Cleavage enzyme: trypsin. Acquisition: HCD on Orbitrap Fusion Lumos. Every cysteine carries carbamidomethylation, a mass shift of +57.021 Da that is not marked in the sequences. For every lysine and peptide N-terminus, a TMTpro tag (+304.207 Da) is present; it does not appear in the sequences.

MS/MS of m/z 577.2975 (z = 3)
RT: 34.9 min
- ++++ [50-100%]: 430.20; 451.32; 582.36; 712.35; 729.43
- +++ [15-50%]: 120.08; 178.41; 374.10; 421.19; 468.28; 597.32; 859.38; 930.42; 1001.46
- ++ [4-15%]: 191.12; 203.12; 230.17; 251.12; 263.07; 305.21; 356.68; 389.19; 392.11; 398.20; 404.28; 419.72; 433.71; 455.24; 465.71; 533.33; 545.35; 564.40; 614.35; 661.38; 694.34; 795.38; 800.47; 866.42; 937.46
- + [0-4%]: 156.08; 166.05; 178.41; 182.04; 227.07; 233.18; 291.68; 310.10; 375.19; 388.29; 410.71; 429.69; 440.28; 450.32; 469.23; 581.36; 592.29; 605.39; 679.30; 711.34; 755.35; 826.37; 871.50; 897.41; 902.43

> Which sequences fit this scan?
YEDM[Oxidation]AAFMK
Confidence: almost certain

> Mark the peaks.
immonium F at 120.08, DM[Oxidation] internal at 263.07, y2²⁺ at 291.68, cleaved tag at 305.21, EDM[Oxidation]-H2O internal at 374.10, EDM[Oxidation] internal at 392.11, AAFM internal at 421.19, a1 at 440.28, y1 at 451.32, b1 at 468.28, y2 at 582.36, b2 at 597.32, b3-H2O at 694.34, b3 at 712.35, y3 at 729.43, b4-CH4SO at 795.38, y4 at 800.47, b4 at 859.38, b5-CH4SO at 866.42, y5 at 871.50, a5 at 902.43, b5 at 930.42, b6-CH4SO at 937.46, b6 at 1001.46